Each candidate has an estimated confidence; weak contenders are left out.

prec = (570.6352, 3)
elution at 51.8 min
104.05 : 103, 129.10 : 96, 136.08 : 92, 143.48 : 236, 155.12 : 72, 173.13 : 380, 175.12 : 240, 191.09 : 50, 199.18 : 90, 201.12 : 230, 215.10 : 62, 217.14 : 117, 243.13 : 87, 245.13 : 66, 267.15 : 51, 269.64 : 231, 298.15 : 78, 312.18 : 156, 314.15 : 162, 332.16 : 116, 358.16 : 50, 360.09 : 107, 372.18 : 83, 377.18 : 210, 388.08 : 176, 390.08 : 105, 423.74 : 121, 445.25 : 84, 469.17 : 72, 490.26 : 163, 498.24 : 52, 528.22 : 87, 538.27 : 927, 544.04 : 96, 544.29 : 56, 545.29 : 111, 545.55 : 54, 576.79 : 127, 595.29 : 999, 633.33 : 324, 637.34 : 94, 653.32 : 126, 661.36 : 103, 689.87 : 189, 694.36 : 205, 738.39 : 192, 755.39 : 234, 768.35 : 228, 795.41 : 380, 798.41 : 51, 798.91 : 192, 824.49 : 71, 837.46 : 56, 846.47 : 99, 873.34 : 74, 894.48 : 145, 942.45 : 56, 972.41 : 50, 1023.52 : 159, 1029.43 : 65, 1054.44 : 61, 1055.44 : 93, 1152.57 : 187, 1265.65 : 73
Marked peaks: y1 +R at 175.12 | y2 +H at 312.18 | y3 +E[Carbamidomethyl] at 498.24 | y4 +P at 595.29 | y4^2 at 298.15 | y5 +V at 694.36 | y6 +T at 795.41 | y7 +V at 894.48 | y8 +E at 1023.52 | y9 +E at 1152.57 | y9^2 at 576.79 | y10 +I at 1265.65 | y10^2 at 633.33 | y11^2 +I at 689.87 | y12^2 +M at 755.39 | y13^2 +S at 798.91 | b2 +LS at 201.12 | b3 +M at 332.16 | b4 +I at 445.25 | b3-H2O at 314.15 | b7-H2O at 798.41 | a2 at 173.13 | MI-CO internal at 217.14 | IE internal at 243.13 | MI internal at 245.13 | EEV internal at 358.16 | IEE internal at 372.18 | imm. M at 104.05
Top candidate: LSMIIEEVTVPE[Carbamidomethyl]HR [very likely]; else LSMIIEEVTVPEH[Carbamidomethyl]R [long shot]
The peaks do not settle the modification site.
Mods: carbamidomethylation on E12; Precursor mass error: +1.1 ppm; Share of listed intensity explained: 53%; Backbone bonds with an ion: 13 of 13; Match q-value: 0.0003; Observed mass: 1708.884 Da; Residues the ladder does not order: none

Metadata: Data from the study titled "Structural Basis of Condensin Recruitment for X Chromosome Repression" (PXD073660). The biological material was derived from Caenorhabditis elegans. Recombinant proteins cross-linked with 0.5 mM BS3, cross-linked bands excised from SDS-PAGE, in-gel trypsin digest; Vanquish Neo with 50 cm µPAC Neo column, 60 min gradient; Orbitrap Ascend DDA, stepped HCD. Experimental condition: treatment: BS3 cross-linking; dose: 0.5 mM BS3; extract: in-gel trypsin digest of cross-linked bands. The sample was digested using trypsin. The spectra were recorded on Orbitrap Ascend.